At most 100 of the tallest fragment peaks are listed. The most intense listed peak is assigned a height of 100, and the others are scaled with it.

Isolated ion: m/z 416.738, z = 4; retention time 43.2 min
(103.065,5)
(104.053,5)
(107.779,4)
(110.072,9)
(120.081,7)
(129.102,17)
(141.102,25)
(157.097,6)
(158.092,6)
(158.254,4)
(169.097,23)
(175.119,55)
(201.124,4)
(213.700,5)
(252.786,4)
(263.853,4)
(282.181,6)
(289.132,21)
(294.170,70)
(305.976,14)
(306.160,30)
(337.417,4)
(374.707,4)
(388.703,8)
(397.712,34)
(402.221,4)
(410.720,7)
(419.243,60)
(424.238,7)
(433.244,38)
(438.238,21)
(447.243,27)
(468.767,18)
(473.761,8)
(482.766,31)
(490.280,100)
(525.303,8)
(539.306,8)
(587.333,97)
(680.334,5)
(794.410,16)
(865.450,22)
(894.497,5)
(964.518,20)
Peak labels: Imm-M = 104.053, Imm-H = 110.072, a2 = 129.102, internal-PA-CO = 141.102, b2 = 157.097, y1-NH3 = 158.092, internal-PA = 169.097, y1 = 175.119, internal-ALP = 282.181, y2-NH3 = 289.132, y5^2 = 294.170, y2 = 306.160, b8-H2O^2 = 388.703, b8^2 = 397.712, y3 = 419.243, b9-H2O^2 = 438.238, b9^2 = 447.243, b10-H2O^2 = 473.761, b10^2 = 482.766, y4 = 490.280, b11^2 = 539.306, y5 = 587.333, b8 = 794.410, b10 = 964.518
Suggested sequence: VGKVEHGSVALPAIMR, 99%
Modifications: none
Share of listed intensity explained: 80%
Cleavages seen: 9 of 15
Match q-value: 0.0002
Protein: Talin-1 (TLN1, Q9Y490)
Stretches of unproven order: V1-G2, K3-S8

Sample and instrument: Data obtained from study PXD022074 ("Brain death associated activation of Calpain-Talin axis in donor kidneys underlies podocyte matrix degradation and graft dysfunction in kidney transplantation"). The sample was prepared from Homo sapiens. Conditions of this sample: run type: fraction series; material: kidney cortex biopsy, pooled; fraction: gel slice 04. The proteins had been digested by trypsin. The instrument used was Q Exactive HF.